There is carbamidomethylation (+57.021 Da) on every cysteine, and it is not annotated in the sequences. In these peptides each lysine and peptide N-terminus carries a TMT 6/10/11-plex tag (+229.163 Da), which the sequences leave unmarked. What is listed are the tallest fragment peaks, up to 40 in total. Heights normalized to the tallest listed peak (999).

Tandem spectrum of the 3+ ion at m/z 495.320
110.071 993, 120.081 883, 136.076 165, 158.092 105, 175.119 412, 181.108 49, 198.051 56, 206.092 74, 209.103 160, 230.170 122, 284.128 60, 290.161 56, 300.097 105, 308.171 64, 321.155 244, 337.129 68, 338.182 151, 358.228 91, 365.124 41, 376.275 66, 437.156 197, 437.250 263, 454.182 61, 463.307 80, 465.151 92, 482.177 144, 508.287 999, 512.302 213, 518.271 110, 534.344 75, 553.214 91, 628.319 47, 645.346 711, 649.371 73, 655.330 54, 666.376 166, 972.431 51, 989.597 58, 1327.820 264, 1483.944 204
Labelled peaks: y1 +K 376.275, precursor 1483.944, imm Y 136.076, intact tag 230.170
Rank 1: SKTAVYK - 60%
Neutral mass: 1482.938 Da

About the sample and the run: The sample was obtained from Homo sapiens. Sample details: material: esophageal biopsy; multiplexed: Barrett's esophagus, paired adjacent normal and non-Barrett's control biopsies. Proteolysis was carried out with trypsin. Acquisition instrument: Q Exactive HF-X. Charge deconvolution was applied to those fragments whose charge was readable.